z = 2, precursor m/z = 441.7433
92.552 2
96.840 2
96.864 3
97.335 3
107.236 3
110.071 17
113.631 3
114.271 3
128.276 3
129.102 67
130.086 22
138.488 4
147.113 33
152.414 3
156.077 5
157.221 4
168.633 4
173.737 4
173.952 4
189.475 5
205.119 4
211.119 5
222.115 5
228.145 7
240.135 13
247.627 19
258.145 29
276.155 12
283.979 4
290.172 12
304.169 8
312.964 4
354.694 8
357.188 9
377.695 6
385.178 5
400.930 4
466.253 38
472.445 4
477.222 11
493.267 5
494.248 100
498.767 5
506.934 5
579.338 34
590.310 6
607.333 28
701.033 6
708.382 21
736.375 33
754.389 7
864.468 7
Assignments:
110.071 imm(H)
129.102 y1-H2O
130.086 y1-NH3
147.113 y1
211.119 b2-NH3
228.145 b2
247.627 b4++
258.145 y2-H2O
276.155 y2
304.169 b5++
357.188 b3
466.253 a4
477.222 b4-NH3
494.248 b4
579.338 a5
590.310 b5-NH3
607.333 b5
708.382 a6
736.375 b6
Interpretation: AREHLEK
Conf.: confident, 99%
Mods: none | Precursor error: +0.2 ppm | Intensity explained: 76% | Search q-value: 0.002 | Neutral mass: 881.472 Da | Specificity: one end was not made by the enzyme

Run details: The sample was sourced from Caenorhabditis elegans. Recorded for this sample: strain: syp-4::ha(ie29); gfp::cosa-1(meIs8); genotype: HA-tagged SYP-4, GFP-tagged COSA-1; material: meiotic nuclei from germline; time: young adult (48 hours after L1); medium: peptone-enriched nematode growth medium with E. coli OP50; treatment: bait: anti-HA antibody (SYP-4::HA); extract: anti-HA immunoprecipitation, in-gel digestion. The sample was digested using chymotrypsin.